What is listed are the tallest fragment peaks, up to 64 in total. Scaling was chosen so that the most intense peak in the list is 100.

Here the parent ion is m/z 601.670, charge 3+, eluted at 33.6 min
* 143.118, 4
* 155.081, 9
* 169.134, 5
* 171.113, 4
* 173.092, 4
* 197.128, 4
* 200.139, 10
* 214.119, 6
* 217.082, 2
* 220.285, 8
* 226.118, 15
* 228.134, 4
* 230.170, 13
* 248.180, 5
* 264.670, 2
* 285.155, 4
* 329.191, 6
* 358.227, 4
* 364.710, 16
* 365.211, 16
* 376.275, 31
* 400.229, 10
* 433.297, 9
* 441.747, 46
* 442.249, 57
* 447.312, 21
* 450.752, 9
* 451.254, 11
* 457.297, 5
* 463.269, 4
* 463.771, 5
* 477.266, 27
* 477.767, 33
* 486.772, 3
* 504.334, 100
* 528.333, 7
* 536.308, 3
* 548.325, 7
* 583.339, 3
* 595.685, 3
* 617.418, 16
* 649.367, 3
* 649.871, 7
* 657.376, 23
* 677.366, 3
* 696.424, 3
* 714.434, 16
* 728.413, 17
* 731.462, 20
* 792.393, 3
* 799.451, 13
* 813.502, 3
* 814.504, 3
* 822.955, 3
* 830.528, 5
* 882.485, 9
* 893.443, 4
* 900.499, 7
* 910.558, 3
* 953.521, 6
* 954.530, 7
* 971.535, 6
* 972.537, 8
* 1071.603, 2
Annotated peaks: 230.170 (intact tag); 376.275 (y1); 433.297 (y2); 457.297 (b2); 548.325 (y3); 583.339 (b4-H2O); 677.366 (y4); 696.424 (b5-H2O); 714.434 (b5); 792.393 (y5); 893.443 (y6); 910.558 (b7)
Best hit: (tmt)-NIGSLPVTDEDGK(tmt) (strong, 90%)
Mods: a TMT 6/10/11-plex tag on the N-terminus and a TMT 6/10/11-plex tag on K13
Chemical formula: C72[13C]8H133N17[15N]2O27
Calculated monoisotopic mass: 1801.9827 Da
Protein match: CBS domain-containing protein (DQK91_10005, A0A6P1ZHV5)
Residues: 106-118
Probably co-isolated: (tmt)-QVAEAATAVNLGAK(tmt), 3+, precursor 601.03. Ions: 447.312 (y2); 504.334 (y3); 528.333 (b3); 617.418 (y4); 657.376 (b4); 728.413 (b5); 731.462 (y5); 799.451 (b6); 830.528 (y6); 900.499 (b7); 971.535 (b8)

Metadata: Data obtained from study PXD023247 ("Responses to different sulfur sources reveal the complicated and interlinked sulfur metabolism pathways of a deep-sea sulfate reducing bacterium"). Taxon: Oceanidesulfovibrio marinus. The sample: run type: fraction series; strain: CS1; material: cells. The protein sample was treated with trypsin for digestion. Tandem mass spectra were obtained on Q Exactive Plus by means of HCD fragmentation.